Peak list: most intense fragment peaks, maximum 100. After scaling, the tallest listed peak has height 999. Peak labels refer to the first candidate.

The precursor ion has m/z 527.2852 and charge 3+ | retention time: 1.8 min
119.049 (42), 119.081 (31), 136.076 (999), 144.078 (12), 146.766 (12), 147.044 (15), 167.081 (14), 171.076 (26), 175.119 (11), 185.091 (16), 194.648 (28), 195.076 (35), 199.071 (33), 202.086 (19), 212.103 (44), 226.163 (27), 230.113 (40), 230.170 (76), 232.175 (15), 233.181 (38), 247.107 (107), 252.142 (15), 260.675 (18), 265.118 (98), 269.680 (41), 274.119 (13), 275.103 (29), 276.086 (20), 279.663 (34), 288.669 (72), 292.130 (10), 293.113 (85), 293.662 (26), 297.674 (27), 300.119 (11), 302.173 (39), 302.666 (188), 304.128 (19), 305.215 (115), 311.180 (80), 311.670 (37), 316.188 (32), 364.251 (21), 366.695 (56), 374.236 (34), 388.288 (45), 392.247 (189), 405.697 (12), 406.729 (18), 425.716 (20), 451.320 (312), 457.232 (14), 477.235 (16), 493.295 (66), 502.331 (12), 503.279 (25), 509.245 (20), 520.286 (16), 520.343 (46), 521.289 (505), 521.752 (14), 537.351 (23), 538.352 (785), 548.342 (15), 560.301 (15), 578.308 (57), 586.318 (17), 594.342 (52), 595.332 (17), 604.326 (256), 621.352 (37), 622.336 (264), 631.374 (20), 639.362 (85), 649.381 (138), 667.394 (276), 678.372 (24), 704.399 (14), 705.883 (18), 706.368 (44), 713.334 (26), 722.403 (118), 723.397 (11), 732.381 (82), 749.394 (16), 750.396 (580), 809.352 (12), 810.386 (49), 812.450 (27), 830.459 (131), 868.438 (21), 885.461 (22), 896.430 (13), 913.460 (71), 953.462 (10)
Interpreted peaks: 136.076 [imm. Y], 538.352 [y(2)], 750.396 [b(4)], 521.289 [b(2)], 451.320 [y(1)], 667.394 [y(3)], 622.336 [b(3)], 604.326 [b(3)-H2O], 392.247 [b(1)], 649.381 [y(3)-H2O], 830.459 [y(4)], 722.403 [a(4)], 305.215 [whole tag], 265.118 [YE-CO internal], 293.113 [YE internal], 732.381 [b(4)-H2O], 913.460 [b(5)], 493.295 [a(2)], 594.342 [a(3)], 520.343 [y(2)-H2O], 212.103 [TQ-H2O internal], 269.680 [y(2) 2+], 230.113 [TQ internal], 275.103 [YE-H2O internal], 226.163 [y(1) 2+], 812.450 [y(4)-H2O], 503.279 [b(2)-H2O], 885.461 [a(5)], 364.251 [a(1)], 260.675 [y(2)-H2O 2+], 406.729 [y(4)-H2O 2+], 896.430 [b(5)-NH3], 292.130 [QY internal]
Shortlist:
* [TMTpro]-SETQYESK[TMTpro], 99%
Modified residues: a TMTpro tag on the N-terminus and a TMTpro tag on K8
Precursor mass error: -3.1 ppm
Cleavages seen: 7 of 7
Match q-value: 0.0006
Protein: 14-3-3 protein gamma (YWHAG, P61981)
Organism: Homo sapiens

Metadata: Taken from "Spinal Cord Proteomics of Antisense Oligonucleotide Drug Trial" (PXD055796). In terms of species, the sample is from Homo sapiens. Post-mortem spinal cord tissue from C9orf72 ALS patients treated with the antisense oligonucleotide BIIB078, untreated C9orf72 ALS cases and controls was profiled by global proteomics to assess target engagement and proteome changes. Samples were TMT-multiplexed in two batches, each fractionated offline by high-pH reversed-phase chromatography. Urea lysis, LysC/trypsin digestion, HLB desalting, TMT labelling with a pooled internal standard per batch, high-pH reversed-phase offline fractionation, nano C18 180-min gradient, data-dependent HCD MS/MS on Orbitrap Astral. Sample details: run type: fraction series; material: spinal cord tissue; extract: high-pH reversed-phase peptide fraction; fraction: 54. Proteolysis was carried out with trypsin. Which instrument and fragmentation? Orbitrap Astral and HCD.